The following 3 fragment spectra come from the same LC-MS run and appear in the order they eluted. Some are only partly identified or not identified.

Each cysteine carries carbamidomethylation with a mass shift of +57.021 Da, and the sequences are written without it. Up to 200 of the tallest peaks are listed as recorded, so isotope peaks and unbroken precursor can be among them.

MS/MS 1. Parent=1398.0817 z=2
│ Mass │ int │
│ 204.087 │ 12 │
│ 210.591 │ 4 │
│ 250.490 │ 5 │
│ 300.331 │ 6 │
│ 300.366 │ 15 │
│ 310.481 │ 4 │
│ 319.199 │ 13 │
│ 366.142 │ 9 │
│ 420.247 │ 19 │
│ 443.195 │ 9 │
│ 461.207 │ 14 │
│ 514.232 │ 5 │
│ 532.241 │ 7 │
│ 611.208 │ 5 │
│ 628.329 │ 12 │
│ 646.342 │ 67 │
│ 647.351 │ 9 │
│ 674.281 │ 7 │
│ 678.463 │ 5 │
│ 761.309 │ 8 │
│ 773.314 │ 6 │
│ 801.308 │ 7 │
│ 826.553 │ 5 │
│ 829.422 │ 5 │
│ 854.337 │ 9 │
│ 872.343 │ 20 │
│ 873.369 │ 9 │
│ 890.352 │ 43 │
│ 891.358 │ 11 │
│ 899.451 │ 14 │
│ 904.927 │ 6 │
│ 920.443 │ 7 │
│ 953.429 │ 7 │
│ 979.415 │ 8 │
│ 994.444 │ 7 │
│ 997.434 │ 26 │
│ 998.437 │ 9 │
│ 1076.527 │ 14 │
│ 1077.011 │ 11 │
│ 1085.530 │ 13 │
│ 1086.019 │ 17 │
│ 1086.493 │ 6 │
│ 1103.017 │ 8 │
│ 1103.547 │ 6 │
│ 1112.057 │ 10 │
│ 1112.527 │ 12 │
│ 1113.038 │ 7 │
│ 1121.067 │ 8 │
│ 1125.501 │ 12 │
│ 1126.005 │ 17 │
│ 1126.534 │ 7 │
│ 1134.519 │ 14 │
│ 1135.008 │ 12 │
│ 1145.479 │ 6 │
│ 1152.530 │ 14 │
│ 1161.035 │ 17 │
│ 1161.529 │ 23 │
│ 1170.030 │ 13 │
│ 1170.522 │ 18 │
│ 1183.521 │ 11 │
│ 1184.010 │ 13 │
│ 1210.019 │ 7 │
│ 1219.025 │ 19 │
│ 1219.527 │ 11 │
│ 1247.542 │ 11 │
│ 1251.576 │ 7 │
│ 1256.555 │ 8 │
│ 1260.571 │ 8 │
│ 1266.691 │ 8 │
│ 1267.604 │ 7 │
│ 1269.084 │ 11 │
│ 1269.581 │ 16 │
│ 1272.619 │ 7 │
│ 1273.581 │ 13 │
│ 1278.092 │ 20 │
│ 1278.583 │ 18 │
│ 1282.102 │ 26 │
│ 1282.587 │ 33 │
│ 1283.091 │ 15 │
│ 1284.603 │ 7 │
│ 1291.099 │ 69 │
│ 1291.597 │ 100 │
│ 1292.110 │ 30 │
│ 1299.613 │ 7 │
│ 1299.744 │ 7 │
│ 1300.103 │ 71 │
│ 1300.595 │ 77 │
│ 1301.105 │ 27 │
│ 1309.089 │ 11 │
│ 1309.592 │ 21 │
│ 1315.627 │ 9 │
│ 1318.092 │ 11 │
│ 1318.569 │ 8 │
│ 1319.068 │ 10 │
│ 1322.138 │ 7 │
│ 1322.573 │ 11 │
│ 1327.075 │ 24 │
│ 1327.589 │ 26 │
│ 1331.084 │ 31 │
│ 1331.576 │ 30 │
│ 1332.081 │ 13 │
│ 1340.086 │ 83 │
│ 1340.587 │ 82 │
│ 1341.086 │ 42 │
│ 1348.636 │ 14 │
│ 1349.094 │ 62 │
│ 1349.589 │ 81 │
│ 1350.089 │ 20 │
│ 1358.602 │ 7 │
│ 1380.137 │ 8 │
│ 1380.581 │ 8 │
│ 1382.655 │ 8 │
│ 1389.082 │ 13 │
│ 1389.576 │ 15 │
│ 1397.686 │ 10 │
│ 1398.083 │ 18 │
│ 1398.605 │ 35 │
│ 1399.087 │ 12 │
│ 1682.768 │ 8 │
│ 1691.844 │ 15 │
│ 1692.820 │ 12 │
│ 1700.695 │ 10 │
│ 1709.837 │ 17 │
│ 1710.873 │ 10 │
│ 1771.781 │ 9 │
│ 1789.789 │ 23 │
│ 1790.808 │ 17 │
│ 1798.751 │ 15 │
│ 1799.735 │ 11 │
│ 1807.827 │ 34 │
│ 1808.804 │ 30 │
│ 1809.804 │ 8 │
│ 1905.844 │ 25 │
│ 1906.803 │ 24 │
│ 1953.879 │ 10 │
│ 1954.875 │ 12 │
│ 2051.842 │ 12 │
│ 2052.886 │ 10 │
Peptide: GEGDAPFSEPGTTS[Phospho]TQRPSS[Phospho]PETATK
Reliability: 55%
Alternative assignments: GEGDAPFSEPGTT[Phospho]STQRPSS[Phospho]PETATK - 15%; GEGDAPFSEPGTTST[Phospho]QRPSS[Phospho]PETATK - 15%
Fragment annotation, assuming the first: 1349.589 p-H3PO4^2+ 13C, 646.342 y6, 1349.094 p-H3PO4^2+, 890.352 b9, 1807.827 y17-H3PO4, 997.434 y9, 872.343 b9-H2O, 1350.089 p-H3PO4^2+ 13C2, 1219.025 y22^2+, 420.247 y4, 1170.522 y22-H3PO4^2+ 13C, 1398.083 p^2+, 1798.751 b17, 1389.576 p-H2O^2+ 13C, 899.451 y9-H3PO4, 461.207 internal PFSE, 1134.519 y21-H3PO4^2+, 1389.082 p-H2O^2+, 319.199 y3, 1170.030 y22-H3PO4^2+, 2051.842 b20-H3PO4, 628.329 y6-H2O, 1183.521 y21^2+, 1219.527 y22^2+ 13C, 891.358 b9 13C, 998.437 y9 13C, 647.351 y6 13C, 761.309 b8, 979.415 y9-H2O, 1382.655 y12, 1210.019 y22-H2O^2+, 674.281 b7, 1145.479 b12

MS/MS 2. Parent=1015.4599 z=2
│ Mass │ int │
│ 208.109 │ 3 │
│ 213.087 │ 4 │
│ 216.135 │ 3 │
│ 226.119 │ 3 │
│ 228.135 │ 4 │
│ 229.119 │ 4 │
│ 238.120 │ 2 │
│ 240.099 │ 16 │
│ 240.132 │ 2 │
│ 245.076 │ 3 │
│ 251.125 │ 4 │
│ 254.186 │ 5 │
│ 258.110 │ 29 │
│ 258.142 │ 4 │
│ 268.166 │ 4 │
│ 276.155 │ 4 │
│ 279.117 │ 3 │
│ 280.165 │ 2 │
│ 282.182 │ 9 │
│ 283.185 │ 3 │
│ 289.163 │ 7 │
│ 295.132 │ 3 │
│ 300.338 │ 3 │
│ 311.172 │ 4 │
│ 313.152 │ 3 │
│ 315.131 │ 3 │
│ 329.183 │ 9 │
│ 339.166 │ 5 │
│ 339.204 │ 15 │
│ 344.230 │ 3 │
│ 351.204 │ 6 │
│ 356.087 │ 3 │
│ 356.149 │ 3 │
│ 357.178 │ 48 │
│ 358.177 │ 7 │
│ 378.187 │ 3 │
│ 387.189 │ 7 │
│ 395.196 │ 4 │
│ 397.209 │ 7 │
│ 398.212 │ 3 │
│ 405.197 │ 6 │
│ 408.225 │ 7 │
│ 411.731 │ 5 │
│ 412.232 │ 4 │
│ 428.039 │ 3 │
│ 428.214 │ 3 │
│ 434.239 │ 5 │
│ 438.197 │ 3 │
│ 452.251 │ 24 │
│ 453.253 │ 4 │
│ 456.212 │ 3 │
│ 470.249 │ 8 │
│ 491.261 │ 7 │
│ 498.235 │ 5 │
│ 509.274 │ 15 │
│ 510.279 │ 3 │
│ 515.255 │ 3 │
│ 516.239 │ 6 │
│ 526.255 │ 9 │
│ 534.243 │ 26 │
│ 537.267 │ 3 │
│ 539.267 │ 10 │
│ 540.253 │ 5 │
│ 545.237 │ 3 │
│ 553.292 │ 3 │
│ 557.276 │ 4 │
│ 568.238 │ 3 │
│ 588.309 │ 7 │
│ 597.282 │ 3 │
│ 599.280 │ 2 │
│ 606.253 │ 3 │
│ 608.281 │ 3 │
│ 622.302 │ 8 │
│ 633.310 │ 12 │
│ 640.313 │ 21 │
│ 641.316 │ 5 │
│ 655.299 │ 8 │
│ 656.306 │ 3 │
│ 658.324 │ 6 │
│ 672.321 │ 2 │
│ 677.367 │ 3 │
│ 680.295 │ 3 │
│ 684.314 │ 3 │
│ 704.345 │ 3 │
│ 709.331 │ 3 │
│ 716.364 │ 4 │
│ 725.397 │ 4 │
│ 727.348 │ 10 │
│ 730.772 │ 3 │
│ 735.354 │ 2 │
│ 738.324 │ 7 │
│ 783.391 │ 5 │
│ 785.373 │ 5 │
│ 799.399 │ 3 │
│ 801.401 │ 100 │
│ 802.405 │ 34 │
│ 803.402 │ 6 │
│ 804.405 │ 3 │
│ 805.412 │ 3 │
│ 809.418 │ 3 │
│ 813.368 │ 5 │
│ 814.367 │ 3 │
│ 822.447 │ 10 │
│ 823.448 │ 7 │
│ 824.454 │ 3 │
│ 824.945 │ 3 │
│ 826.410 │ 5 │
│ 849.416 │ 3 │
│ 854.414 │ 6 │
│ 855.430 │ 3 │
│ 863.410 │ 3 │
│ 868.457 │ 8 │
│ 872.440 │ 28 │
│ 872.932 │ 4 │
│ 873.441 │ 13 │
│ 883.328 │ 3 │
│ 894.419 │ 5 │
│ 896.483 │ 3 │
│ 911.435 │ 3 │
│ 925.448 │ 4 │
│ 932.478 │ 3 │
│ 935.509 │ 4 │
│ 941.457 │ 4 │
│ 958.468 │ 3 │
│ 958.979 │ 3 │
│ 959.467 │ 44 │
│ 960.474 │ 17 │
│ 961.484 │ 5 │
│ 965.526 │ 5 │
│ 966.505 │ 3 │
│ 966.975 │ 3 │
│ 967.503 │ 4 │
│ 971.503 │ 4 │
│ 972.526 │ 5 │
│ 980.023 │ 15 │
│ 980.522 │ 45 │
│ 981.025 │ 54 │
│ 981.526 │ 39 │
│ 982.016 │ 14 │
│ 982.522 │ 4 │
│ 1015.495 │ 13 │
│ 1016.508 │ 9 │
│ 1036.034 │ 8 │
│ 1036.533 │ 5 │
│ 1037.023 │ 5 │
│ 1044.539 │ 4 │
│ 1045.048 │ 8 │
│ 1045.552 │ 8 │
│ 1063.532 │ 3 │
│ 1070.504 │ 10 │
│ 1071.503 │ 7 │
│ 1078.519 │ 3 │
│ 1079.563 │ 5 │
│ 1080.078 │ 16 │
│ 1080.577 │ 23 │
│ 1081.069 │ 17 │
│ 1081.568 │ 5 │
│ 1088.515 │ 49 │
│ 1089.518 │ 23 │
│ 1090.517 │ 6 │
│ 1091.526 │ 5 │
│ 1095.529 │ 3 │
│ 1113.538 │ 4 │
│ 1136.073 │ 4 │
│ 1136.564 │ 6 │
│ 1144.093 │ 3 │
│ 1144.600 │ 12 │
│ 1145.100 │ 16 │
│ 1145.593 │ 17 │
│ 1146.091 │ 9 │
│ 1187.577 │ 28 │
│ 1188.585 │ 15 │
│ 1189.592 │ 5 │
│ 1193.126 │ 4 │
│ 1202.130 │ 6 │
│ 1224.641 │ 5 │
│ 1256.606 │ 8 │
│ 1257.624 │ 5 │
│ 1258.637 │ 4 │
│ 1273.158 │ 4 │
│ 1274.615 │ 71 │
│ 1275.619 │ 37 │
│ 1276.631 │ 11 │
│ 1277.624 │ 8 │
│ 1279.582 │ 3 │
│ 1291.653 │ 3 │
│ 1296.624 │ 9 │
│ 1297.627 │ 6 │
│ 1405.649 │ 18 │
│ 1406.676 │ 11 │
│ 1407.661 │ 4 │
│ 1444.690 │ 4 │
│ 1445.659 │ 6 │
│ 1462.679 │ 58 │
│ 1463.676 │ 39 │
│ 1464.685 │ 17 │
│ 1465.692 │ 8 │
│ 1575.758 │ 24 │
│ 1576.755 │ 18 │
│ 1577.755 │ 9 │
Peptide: TSS[Phospho]VLGMSVESAPAVEEEK
Reliability: 55%
Alternative assignments: TS[Phospho]SVLGMSVESAPAVEEEK - 25%; T[Phospho]SSVLGMSVESAPAVEEEK - 20%
Fragment annotation, assuming the first: 801.401 y7, 1274.615 y12, 1462.679 y14, 1088.515 y10, 357.178 b4-H3PO4, 959.467 y9, 1463.676 y14 13C, 1275.619 y12 13C, 802.405 y7 13C, 258.110 b3-H3PO4, 872.440 y8, 1187.577 y11, 534.243 y4, 1575.758 y15, 1089.518 y10 13C, 1405.649 y13, 1576.755 y15 13C, 960.474 y9 13C, 1464.685 y14 13C2, 1188.585 y11 13C, 339.204 internal APAV, 873.441 y8 13C, 633.310 y5, 1276.631 y12 13C2, 1070.504 y10-H2O, 1577.755 y15 13C2, 526.255 internal PAVEE, 655.299 internal PAVEEE, 1465.692 y14 13C3, 1256.606 y12-H2O, 1277.624 y12 13C3, 387.189 y3-H2O, 397.209 internal PAVE, 1071.503 y10-H2O 13C, 405.197 y3, 803.402 y7 13C2, 1445.659 y14-NH3, 854.414 y8-H2O, 1090.517 y10 13C2, 658.324 b7-H3PO4, 516.239 y4-H2O, 1091.526 y10 13C3, 783.391 y7-H2O, 961.484 y9 13C2, 1189.592 y11 13C2, 258.142 y2-H2O, 268.166 internal PAV, 229.119 internal VE, 941.457 y9-H2O, 276.155 y2, 704.345 y6, 356.087 b3, 804.405 y7 13C3, 568.238 b5, 656.306 internal PAVEEE 13C, 398.212 internal PAVE 13C

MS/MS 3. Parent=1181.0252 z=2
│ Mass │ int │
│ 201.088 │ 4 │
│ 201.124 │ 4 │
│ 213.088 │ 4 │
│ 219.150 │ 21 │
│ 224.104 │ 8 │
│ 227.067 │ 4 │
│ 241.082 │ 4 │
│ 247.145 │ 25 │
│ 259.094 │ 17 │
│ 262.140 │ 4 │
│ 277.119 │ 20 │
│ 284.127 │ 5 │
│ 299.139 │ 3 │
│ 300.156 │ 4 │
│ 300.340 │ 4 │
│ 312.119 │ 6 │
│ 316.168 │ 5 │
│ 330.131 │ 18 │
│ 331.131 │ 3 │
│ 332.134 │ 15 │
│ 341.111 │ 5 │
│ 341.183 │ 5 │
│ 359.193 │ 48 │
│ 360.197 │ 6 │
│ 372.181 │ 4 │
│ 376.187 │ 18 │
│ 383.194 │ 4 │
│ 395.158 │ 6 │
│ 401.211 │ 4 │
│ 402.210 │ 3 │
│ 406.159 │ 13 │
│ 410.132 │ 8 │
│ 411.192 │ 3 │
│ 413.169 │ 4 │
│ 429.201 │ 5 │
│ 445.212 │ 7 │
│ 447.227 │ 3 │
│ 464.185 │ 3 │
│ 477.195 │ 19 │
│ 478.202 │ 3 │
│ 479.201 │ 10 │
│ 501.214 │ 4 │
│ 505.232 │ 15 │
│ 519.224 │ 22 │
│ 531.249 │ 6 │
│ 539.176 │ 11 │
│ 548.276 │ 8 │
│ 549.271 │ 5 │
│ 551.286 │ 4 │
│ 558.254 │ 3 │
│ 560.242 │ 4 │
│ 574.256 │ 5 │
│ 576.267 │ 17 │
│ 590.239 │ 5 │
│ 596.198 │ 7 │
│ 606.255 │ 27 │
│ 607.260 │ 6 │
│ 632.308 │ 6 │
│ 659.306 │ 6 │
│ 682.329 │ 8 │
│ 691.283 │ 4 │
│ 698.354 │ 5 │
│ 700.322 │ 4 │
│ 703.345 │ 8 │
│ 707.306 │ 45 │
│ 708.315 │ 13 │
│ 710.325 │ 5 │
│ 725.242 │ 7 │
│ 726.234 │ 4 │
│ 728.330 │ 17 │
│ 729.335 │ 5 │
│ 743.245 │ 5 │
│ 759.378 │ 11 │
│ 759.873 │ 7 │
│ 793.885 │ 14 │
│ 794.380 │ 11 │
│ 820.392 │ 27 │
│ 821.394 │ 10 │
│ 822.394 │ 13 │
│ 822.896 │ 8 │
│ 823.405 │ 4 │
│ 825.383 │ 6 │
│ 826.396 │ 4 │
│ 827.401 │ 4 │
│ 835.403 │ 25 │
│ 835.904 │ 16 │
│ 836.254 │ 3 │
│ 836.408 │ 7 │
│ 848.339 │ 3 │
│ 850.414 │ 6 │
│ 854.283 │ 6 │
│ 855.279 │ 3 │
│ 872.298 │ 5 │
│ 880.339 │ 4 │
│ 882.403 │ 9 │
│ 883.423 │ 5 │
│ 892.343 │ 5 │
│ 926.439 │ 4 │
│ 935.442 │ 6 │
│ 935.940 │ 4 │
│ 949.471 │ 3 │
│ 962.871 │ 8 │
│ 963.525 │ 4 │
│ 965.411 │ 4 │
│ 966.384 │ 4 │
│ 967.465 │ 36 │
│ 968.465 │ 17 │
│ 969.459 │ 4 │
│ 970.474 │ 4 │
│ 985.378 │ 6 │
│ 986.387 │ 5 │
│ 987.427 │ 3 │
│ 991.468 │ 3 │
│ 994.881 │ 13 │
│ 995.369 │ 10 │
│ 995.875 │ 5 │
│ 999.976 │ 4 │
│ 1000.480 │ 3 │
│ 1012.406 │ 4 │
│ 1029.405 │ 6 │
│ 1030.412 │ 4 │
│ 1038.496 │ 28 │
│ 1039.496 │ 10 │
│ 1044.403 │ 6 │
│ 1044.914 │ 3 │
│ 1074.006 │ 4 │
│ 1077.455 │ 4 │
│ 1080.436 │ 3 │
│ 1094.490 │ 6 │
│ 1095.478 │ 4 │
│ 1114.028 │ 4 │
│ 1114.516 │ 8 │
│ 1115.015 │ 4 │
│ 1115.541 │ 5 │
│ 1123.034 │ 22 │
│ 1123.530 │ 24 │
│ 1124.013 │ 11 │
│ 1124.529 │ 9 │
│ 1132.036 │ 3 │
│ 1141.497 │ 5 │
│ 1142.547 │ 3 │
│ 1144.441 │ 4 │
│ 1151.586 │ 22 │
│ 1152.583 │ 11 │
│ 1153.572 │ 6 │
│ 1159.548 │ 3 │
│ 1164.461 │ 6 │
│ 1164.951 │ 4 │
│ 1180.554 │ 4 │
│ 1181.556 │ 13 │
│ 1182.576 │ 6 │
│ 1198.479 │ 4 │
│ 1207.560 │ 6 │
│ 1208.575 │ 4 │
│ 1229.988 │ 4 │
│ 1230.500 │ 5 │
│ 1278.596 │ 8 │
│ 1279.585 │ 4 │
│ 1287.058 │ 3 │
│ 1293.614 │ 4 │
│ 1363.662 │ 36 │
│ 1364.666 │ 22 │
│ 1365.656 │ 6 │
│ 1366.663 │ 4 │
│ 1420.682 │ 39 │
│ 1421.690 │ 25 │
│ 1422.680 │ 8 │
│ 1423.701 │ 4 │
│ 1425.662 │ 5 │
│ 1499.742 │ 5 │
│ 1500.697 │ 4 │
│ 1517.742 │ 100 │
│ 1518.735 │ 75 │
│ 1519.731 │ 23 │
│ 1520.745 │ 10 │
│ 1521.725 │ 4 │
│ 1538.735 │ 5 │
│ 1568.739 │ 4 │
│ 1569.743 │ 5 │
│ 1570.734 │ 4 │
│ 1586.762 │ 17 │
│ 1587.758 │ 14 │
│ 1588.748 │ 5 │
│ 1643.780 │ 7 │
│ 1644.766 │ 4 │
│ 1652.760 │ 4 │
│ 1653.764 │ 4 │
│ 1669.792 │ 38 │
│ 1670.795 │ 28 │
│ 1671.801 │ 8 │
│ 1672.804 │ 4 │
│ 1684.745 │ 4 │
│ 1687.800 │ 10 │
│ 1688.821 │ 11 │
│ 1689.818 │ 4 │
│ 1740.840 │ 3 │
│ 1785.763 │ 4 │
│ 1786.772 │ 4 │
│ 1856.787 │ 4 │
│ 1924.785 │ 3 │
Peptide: VFEEATS[Phospho]PGPDLAFLTSCPDK
Reliability: 98%
Fragment annotation: 1517.742 y14, 1518.735 y14 13C, 359.193 y3, 707.306 y6, 1420.682 y13, 1363.662 y12, 967.465 y8, 1038.496 y9, 820.392 y7, 606.255 y5, 247.145 b2, 1421.690 y13 13C, 1519.731 y14 13C2, 1364.666 y12 13C, 1151.586 y10, 519.224 y4, 219.150 a2, 277.119 internal FE, 376.187 b3, 330.131 internal EEA, 1586.762 y15-H3PO4, 968.465 y8 13C, 259.094 internal EE, 576.267 b5, 505.232 b4, 1587.758 y15-H3PO4 13C, 793.885 y15-H3PO4^2+, 708.315 y6 13C, 406.159 internal FEE, 794.380 y15-H3PO4^2+ 13C, 1152.583 y10 13C, 759.378 y14^2+, 821.394 y7 13C, 1687.800 y16-H3PO4, 1039.496 y9 13C, 1520.745 y14 13C3, 682.329 y12^2+, 548.276 a5, 759.873 y14^2+ 13C, 312.119 internal EEA-H2O, 360.197 y3 13C, 607.260 y5 13C, 659.306 b6-H2O, 1499.742 y14-H2O, 341.183 y3-H2O, 1588.748 y15-H3PO4 13C2, 501.214 y4-H2O, 1856.787 y17, 383.194 internal GPDL, 1785.763 y16, 262.140 y2, 300.156 internal DLA, 201.088 internal EA, 213.088 internal PD, 1500.697 y14-NH3, 1684.745 y15, 1786.772 y16 13C, 241.082 internal EE-H2O, 551.286 internal PGPDLA, 1132.036 p-H3PO4^2+, 447.227 internal DLAF, 558.254 b5-H2O, 331.131 internal EEA 13C

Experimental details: Source species: Homo sapiens. The study asks why CD22BBz CAR T-cells respond poorly to antigen-low leukemia, using SILAC phosphoproteomics. CD22BBz CAR Jurkat cells were co-incubated for 15 minutes with NALM6 cells expressing wild-type or low CD22. Heavy and light CAR-Jurkat cells were mixed per replicate, with label-flip in two of four replicates. Experimental condition: strain: Jurkat (CD22BBz CAR clone) co-incubated with NALM6; material: cells; time: 15 min co-incubation; extract: phosphopeptides (TiO2 and Fe-NTA enrichment); fraction: high pH fraction 11. Proteolysis: trypsin. Mass spectrometer Q Exactive HF-X, fragmentation HCD.